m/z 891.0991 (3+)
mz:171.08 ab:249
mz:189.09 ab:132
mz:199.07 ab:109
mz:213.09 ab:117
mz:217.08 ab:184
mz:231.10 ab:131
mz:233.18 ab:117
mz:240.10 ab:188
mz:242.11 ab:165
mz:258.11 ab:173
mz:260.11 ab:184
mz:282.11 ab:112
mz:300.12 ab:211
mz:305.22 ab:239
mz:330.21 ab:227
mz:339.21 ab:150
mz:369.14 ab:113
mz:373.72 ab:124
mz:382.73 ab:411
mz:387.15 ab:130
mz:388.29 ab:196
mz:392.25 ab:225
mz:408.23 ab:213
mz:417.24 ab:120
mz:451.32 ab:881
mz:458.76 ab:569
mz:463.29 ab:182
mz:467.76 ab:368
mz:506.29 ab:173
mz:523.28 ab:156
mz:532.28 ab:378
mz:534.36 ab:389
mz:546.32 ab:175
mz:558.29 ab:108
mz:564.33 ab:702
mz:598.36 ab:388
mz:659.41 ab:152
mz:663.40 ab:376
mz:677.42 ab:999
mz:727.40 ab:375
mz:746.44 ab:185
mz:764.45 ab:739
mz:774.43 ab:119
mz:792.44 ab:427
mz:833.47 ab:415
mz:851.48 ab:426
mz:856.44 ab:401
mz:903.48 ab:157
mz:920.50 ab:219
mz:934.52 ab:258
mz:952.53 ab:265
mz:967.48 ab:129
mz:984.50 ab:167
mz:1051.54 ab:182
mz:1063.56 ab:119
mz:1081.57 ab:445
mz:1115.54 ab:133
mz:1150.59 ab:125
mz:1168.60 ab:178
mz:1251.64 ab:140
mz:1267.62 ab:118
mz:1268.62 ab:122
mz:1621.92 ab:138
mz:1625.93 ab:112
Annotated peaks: 171.08 (internal-ST-H2O), 189.09 (internal-ST), 199.07 (internal-ES-H2O), 213.09 (internal-TE-H2O), 217.08 (internal-ES), 231.10 (internal-TE), 240.10 (internal-QE-H2O), 258.11 (internal-QE), 260.11 (internal-MQ), 305.22 (intact tag), 369.14 (internal-QEE-H2O), 387.15 (internal-QEE), 392.25 (b1), 451.32 (y1), 463.29 (b2), 534.36 (y2-CH4SO), 546.32 (b3-H2O), 564.33 (b3), 598.36 (y2), 659.41 (b4-H2O), 663.40 (y3-CH4SO), 677.42 (b4), 727.40 (y3), 746.44 (b5-H2O), 764.45 (b5), 792.44 (y4-CH4SO), 833.47 (b6-H2O), 851.48 (b6), 856.44 (y4), 920.50 (y5-CH4SO), 934.52 (b7-H2O), 952.53 (b7), 967.48 (y5-NH3), 984.50 (y5), 1051.54 (y6-CH4SO), 1063.56 (b8-H2O), 1081.57 (b8), 1115.54 (y6), 1150.59 (b9-H2O), 1168.60 (b9), 1251.64 (b10-H2O), 1267.62 (y8-CH4SO), 1268.62 (y8-CH4SO iso1)
Shortlist:
1) (tmtpro)-SATLSSTESTASEMQEEM(ox)K(tmtpro)	0.99
Modified residues: a TMTpro tag on the N-terminus, oxidation on M18 and a TMTpro tag on K19
Molecular formula: C96[13C]14H185N23[15N]4O44S2
Calculated monoisotopic mass: 2670.2861 Da
Error: -4.0 ppm
Cleavages seen: 15 of 18
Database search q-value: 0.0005
Protein match: A-kinase anchor protein 12 (AKAP12, Q02952)
Protein positions: 640-658

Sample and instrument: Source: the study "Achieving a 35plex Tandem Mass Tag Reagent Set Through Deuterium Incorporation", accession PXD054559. Biological source: Homo sapiens. Conditions of this sample: material: cells. Digest: trypsin. Tandem mass spectra were obtained by HCD.